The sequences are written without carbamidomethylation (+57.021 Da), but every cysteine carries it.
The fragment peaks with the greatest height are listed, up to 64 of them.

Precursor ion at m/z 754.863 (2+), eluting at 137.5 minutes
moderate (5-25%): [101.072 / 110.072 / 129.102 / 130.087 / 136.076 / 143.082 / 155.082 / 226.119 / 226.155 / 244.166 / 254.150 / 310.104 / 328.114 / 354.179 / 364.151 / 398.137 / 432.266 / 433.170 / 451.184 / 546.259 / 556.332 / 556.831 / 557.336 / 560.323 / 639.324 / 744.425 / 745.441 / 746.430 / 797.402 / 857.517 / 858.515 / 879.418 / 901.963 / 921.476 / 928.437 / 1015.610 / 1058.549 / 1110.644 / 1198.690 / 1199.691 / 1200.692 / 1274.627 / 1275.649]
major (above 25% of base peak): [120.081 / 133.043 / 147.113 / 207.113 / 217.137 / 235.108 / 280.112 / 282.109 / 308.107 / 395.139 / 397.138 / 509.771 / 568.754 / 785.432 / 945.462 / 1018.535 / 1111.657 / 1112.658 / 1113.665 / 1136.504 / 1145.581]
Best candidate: SFESLCPQQWVK - secure, 99%
Calculated mass: 1507.7129 Da; Explained intensity: 45%; From protein: Cytochrome c oxidase assembly factor 6 homolog (COA6, A0A8V0XR31); Measured neutral mass: 1507.711 Da
Peak annotations:
207.113  a2
785.432  y6
945.462  y7
235.108  b2
120.081  F immonium
147.113  y1
133.043  C(cam) immonium
1145.581  y9
364.151  b3
1274.627  y10
1058.549  y8
354.179  internal PQQ
433.170  b4-H2O
130.087  y1-NH3
129.102  y1-H2O
432.266  y3
451.184  b4
928.437  y7-NH3
639.324  internal PQQWV
546.259  b5-H2O
560.323  y4
101.072  Q immonium

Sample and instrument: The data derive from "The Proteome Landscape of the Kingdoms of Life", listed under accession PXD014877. Experimental condition: organism: Gallus gallus; fraction: high-pH fraction 7. Proteolytic enzyme: trypsin. Note that the data were acquired on Q Exactive with HCD fragmentation.